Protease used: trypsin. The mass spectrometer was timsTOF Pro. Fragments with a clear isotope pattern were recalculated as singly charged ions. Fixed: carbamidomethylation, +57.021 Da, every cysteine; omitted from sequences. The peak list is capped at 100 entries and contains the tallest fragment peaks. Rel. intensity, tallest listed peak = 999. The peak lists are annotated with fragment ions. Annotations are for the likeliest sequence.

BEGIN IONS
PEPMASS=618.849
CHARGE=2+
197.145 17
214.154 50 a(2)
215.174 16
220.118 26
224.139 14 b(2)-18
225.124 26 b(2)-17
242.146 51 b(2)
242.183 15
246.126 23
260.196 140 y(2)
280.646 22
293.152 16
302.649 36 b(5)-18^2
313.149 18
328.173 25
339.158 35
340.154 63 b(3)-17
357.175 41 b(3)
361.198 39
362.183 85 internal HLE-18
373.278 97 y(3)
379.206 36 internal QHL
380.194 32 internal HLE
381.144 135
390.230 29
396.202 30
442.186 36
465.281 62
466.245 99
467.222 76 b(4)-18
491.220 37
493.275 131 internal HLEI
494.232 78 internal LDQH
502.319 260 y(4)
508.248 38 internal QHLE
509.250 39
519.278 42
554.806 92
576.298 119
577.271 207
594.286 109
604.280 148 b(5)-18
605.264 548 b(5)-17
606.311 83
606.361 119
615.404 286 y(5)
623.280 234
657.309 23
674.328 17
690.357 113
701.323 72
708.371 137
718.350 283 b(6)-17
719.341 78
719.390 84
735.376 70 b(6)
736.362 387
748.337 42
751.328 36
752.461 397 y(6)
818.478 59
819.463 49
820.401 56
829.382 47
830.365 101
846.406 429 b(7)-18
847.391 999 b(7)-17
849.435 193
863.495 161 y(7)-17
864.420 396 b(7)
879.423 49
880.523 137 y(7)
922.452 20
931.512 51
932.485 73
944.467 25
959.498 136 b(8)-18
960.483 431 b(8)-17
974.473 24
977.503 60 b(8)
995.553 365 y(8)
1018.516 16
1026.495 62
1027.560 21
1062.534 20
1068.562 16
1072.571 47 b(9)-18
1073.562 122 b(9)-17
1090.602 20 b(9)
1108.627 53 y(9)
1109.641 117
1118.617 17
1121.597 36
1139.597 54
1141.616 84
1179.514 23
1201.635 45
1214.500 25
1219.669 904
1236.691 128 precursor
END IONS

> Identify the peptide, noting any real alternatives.
1) QLDQHLEILK: 99%